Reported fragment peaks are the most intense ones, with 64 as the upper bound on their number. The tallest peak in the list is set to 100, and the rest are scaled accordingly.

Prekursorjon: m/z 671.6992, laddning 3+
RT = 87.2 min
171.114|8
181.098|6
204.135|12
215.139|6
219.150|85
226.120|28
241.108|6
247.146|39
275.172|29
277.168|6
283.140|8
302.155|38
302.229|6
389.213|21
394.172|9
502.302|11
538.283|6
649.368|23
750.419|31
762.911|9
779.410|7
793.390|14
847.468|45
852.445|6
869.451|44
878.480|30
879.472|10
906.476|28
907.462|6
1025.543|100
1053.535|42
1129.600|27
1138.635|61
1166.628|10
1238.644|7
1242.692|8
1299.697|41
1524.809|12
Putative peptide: no confident match
Measured neutral mass: 2012.076 Da

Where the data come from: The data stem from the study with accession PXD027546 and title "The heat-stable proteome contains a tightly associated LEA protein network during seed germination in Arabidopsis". In terms of species, the sample is from Arabidopsis thaliana. Sample details: strain: Col-0; genotype: wild type; extract: heat-stable protein fraction. Digestion was done with trypsin. Acquisition: HCD on Q Exactive HF.